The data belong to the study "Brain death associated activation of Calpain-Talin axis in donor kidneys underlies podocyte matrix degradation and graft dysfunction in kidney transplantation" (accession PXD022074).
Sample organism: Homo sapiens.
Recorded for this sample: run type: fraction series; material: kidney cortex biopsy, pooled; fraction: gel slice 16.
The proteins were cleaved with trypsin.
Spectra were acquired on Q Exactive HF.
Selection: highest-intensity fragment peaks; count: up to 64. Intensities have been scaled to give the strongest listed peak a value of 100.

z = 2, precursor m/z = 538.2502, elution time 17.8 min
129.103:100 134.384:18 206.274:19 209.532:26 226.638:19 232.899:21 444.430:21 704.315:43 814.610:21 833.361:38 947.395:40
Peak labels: 704.315 [y7], 833.361 [y8 +E], 947.395 [y9 +N]
Proposed sequence: KNEGSC[Carbamidomethyl]GPAR
Probability correct: 0.90
Mods: carbamidomethylation on C6 | Calculated mass: 1074.4876 Da | Error: -1.7 ppm | Share of listed intensity explained: 33% | Backbone bonds with an ion: 3 of 9 | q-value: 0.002 | Protein match: StAR-related lipid transfer protein 7, mitochondrial (STARD7, Q9NQZ5) | Residues: 357-366 | Organism: Homo sapiens | Measured neutral mass: 1074.486 Da